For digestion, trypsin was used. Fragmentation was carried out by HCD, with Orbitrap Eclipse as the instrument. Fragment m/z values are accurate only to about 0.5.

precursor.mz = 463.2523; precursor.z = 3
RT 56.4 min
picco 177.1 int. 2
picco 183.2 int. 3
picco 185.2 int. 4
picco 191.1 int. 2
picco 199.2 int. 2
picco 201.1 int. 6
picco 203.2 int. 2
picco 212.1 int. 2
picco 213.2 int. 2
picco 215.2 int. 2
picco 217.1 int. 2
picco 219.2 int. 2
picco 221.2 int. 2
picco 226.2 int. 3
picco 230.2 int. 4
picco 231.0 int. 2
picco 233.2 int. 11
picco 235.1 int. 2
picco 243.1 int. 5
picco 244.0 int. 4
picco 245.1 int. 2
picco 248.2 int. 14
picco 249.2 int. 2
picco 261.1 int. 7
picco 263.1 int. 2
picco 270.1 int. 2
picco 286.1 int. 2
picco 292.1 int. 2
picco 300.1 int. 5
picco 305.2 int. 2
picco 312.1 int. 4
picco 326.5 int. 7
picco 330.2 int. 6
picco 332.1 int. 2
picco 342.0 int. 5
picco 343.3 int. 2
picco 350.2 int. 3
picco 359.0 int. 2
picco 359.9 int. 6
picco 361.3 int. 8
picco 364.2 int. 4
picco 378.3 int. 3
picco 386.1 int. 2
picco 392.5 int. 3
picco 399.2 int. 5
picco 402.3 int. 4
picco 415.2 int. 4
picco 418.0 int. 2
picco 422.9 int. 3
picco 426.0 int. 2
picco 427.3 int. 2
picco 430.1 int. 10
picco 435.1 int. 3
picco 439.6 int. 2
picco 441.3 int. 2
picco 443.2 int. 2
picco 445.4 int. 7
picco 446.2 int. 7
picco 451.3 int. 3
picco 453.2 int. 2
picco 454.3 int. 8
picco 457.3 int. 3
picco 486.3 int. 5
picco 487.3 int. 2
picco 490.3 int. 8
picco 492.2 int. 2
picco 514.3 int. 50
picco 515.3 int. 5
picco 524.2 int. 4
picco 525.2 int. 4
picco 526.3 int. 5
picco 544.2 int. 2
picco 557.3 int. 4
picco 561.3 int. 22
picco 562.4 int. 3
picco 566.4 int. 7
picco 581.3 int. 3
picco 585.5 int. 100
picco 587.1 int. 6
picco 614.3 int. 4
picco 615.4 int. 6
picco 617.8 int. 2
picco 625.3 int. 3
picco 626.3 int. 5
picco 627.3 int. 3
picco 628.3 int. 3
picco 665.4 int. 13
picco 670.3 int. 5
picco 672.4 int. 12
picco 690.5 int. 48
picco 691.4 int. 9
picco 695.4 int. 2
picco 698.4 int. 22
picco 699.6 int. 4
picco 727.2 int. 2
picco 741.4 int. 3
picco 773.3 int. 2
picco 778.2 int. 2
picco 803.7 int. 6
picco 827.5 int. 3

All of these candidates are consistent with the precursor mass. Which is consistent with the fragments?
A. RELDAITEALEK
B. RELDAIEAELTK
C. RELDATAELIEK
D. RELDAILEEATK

Answer: B

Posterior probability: 0.99
Explained peaks: {"b5": 585.5, "b4 or b9 2+": 514.3, "y6": 690.5, "y5": 561.3, "b6": 698.4, "y2": 248.2, "y6-H2O": 672.4, "y6 13C": 691.4, "y3": 361.3, "y4": 490.3, "b3": 399.2, "b6 13C": 699.6, "b7": 827.5, "y5 13C": 562.4, "b2": 286.1}